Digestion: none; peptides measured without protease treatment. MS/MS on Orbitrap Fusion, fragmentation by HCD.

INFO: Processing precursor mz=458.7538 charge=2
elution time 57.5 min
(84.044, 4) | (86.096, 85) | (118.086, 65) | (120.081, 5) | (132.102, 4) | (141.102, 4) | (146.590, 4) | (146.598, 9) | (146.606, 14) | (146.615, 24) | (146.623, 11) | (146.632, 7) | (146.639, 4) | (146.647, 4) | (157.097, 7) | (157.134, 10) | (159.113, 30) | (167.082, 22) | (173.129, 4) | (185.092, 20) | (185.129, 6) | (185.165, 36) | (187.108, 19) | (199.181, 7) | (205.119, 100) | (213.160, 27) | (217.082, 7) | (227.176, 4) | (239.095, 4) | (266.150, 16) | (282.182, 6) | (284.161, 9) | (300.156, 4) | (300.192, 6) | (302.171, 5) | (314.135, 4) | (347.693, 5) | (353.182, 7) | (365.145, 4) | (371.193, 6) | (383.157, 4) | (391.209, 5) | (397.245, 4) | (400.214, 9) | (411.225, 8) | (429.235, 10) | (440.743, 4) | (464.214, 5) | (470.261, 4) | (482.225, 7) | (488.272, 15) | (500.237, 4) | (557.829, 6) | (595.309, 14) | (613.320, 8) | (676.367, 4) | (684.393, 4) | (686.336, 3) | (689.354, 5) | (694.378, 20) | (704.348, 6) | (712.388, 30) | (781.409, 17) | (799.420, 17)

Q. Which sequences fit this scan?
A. IVSEPSVSV
Chance of being right: 0.99
Other contenders: nothing close

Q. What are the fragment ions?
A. y1 at 118.086; y2 at 205.119; y5 at 488.272; y7 at 704.348; b2 at 213.160; b3 at 300.192; b4 at 429.235; b6 at 613.320; b7 at 712.388; b8 at 799.420; y2-H2O at 187.108; y5-H2O at 470.261; y7-H2O at 686.336; b3-H2O at 282.182; b4-H2O at 411.225; b6-H2O at 595.309; b7-H2O at 694.378; b8-H2O at 781.409; a2 at 185.165; a7 at 684.393; internal PS-CO at 157.097; internal PS-H2O at 167.082; internal PS at 185.092; internal SE at 217.082; internal PSV-H2O at 266.150; internal PSV at 284.161; internal SEP at 314.135; internal PSVS at 371.193; imm. E-H2O at 84.044; imm. L/I at 86.096

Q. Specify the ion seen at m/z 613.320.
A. m/z 613.320 is b6: the first 6 residues (IVSEPS), charge 1+.

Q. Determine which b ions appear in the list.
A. b2, b3, b4, b6, b7 and b8.